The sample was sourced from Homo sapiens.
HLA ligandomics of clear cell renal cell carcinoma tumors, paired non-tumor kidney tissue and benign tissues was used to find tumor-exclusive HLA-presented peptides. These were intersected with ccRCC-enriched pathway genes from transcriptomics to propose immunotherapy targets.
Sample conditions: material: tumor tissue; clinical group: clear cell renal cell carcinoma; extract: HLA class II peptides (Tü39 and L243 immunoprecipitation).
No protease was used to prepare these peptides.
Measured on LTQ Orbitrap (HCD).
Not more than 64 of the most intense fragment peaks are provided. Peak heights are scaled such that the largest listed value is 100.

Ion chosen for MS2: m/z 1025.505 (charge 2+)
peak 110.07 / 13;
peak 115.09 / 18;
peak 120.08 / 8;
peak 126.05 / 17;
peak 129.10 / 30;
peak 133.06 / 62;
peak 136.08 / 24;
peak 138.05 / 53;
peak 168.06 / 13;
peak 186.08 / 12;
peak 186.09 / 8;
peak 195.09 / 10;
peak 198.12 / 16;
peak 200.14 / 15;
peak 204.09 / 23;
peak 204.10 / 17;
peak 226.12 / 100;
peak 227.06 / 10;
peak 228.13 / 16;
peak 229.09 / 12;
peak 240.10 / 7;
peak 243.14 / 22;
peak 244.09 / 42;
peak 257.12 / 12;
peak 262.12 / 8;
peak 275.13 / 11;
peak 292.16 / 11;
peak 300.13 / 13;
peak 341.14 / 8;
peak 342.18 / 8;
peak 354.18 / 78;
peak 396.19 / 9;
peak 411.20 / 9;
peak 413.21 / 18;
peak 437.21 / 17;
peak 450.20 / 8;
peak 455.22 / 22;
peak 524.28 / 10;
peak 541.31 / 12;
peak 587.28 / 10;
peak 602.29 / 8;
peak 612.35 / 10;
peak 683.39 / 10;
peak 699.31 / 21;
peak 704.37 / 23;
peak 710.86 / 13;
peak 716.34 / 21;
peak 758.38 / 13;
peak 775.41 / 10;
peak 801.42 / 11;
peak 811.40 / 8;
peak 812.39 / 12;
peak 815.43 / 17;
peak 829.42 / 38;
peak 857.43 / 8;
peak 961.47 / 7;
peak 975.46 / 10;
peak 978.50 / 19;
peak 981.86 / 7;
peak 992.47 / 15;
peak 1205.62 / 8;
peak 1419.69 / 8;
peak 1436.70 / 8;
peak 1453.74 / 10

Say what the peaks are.
354.18 int(QPQ)
133.06 y1
244.09 b2
136.08 immonium Y
455.22 int(PQQT)
716.34 int(PQQTFN)
978.50 y9
413.21 int(ANNI)
815.43 y8
204.10 y2
300.13 int(ANN)
257.12 y3-H2O
275.13 y3
227.06 b2-NH3
1453.74 y13
186.09 y2-H2O
602.29 int(PQQTF)
342.18 int(NNI)
1205.62 y11
1436.70 y13-NH3
341.14 b3
120.08 immonium F
961.47 y9-NH3

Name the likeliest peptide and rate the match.
DQPQQTFNIYKANNIAAN (confidence 99%)

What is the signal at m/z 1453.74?
m/z 1453.74 is assigned as y13, that is, the last 13 residues (TFNIYKANNIAAN), charge 1+.